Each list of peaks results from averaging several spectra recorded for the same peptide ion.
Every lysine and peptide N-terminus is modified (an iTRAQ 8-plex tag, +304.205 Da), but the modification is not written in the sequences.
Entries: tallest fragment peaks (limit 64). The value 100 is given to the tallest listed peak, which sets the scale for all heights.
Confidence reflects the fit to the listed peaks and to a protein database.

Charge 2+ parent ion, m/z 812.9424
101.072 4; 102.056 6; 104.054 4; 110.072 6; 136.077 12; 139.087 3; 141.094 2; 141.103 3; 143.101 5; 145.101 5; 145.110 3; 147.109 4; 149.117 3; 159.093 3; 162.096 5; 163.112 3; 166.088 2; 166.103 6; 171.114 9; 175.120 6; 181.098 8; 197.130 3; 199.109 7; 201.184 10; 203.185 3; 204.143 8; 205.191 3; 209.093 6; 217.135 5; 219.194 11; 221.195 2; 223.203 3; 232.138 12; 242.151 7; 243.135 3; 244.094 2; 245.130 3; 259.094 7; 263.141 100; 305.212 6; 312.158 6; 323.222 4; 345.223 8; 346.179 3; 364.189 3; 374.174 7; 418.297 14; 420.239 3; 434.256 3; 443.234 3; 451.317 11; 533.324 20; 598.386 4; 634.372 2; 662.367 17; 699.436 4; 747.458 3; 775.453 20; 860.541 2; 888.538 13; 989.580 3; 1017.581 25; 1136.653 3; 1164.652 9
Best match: LN(deam)ELLEFPTPF (confidence 99%)
Formula: C71[13C]7H117N14[15N]O22 | Theoretical neutral mass: 1623.8703 Da | Cleavages seen: 10 of 10 | Source protein: UPF0250 protein YbeD (ybeD, P0A8J4) | Location: 5-15 | Protein's organism: Escherichia coli | Residues whose order the peaks leave open: none
Fragment ions: 102.056 E immonium; 166.088 y1; 171.114 internal-PT-28; 181.098 internal-PT-18; 199.109 internal-PT; 243.135 internal-EL; 245.130 y2-18; 263.141 y2; 305.212 intact tag; 346.179 y3-18; 364.189 y3; 374.174 internal-EFP; 418.297 b1; 443.234 y4-18; 533.324 b2; 634.372 a3; 662.367 b3; 747.458 a4; 775.453 b4; 860.541 a5; 888.538 b5; 989.580 a6; 1017.581 b6; 1136.653 a7; 1164.652 b7

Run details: In terms of species, the sample is from Escherichia coli. Fragmentation was done with HCD.